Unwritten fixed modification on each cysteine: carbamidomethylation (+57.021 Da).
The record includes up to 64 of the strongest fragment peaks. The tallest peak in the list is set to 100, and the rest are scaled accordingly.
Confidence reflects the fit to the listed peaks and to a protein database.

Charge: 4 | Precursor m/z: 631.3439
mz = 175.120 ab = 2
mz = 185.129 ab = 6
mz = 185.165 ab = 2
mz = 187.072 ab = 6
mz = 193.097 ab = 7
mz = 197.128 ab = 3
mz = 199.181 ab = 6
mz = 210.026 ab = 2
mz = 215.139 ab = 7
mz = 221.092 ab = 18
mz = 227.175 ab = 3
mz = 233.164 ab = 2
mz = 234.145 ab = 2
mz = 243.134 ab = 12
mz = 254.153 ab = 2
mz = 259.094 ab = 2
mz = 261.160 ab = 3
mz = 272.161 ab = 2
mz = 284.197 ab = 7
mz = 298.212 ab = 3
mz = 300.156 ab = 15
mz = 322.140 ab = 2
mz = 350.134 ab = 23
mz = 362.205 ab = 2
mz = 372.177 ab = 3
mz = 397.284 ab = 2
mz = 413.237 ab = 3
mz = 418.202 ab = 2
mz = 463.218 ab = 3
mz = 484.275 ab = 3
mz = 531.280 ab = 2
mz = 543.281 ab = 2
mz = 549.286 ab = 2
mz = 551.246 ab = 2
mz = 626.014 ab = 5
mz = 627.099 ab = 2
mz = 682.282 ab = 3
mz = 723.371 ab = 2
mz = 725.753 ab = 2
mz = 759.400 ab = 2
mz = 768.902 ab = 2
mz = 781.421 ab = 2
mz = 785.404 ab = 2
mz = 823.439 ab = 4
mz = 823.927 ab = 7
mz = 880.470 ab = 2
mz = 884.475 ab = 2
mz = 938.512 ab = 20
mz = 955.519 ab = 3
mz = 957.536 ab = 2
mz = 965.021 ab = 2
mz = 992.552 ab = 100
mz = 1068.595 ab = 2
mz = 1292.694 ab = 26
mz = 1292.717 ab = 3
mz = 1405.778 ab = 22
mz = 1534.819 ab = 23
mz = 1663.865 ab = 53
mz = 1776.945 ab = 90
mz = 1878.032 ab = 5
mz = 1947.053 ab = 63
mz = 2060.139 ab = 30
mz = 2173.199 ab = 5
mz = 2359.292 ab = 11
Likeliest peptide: YGELLAVIEELGKDIRPTYAGSK, 99%
Modified residues: none | Elemental formula: C114H184N28O36 | Explained intensity: 90% | Bond coverage: 15 of 22 | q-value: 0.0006 | Source protein: Cyclin-dependent kinase 2-associated protein (NEMVEDRAFT_v1g86487, A7RLV5) | Organism: Nematostella vectensis | Observed mass: 2521.346 Da | Order not shown by the fragments: G12-D14, I15-R16, P17-Y19, A20-G21, S22-K23
Assignments: 234.145 is y2 | 362.205 is y4 | 723.371 is y7 | 992.552 is y9 | 1292.694 is y12 | 1405.778 is y13 | 1534.819 is y14 | 1663.865 is y15 | 1776.945 is y16 | 938.512 is y17^2 | 626.014 is y17^3 | 1947.053 is y18 | 2060.139 is y19 | 2359.292 is y22 | 221.092 is b2 | 350.134 is b3 | 463.218 is b4 | 759.400 is y14-NH3^2 | 823.439 is y15-H2O^2 | 823.927 is y15-NH3^2 | 880.470 is y16-NH3^2 | 965.021 is y18-H2O^2 | 193.097 is a2 | 322.140 is a3 | 185.129 is int(LA) | 187.072 is int(GE) | 199.181 is int(LL-CO) | 215.139 is int(EL-CO) | 227.175 is int(LL) | 243.134 is int(EL) | 259.094 is int(EE) | 284.197 is int(LAV) | 298.212 is int(LLA) | 300.156 is int(GEL) | 372.177 is int(IEE) | 397.284 is int(LLAV) | 413.237 is int(GELL)

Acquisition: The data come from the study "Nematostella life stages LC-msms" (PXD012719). Source species: Nematostella vectensis. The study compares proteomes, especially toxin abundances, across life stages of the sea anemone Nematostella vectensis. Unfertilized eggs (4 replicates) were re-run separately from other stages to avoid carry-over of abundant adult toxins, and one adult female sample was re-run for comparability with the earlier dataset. Protease for the digest: trypsin. Acquisition was done on Q Exactive. Multiply charged fragments may be listed at their singly charged m/z, since the data were charge-deconvoluted.